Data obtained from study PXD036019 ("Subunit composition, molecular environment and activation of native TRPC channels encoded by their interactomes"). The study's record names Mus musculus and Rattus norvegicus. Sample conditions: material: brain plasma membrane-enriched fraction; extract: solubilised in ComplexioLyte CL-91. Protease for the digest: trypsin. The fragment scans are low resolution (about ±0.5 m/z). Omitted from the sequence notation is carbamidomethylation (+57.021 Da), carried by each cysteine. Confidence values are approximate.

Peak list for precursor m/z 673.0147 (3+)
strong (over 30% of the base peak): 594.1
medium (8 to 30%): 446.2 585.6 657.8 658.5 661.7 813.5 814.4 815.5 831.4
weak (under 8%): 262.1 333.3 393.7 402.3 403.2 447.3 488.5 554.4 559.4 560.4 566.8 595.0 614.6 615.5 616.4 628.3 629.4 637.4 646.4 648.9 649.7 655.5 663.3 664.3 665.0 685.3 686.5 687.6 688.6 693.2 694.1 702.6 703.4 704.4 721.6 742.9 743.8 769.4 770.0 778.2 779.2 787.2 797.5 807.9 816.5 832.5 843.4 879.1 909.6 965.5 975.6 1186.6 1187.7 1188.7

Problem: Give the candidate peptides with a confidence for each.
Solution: QKEFVAQPNCQQLLASR [very high]

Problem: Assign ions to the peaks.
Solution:
* 333.3 = y3
* 446.2 = y4
* 559.4 = y5
* 687.6 = y6
* 815.5 = y7
* 975.6 = y8
* 1186.6 = y10
* 594.1 = y10++
* 657.8 = y11++
* 831.4 = b7
* 797.5 = y7-H2O
* 585.6 = y10-NH3++
* 685.3 = b6-H2O
* 813.5 = b7-H2O
* 814.4 = b7-NH3
* 447.3 = y4 13C
* 560.4 = y5 13C
* 688.6 = y6 13C
* 1187.7 = y10 13C

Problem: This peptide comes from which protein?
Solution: Short transient receptor potential channel 4 (Trpc4, Q9QUQ5, Mus musculus), residues 297 to 313 (other genes whose proteins hold it: 1).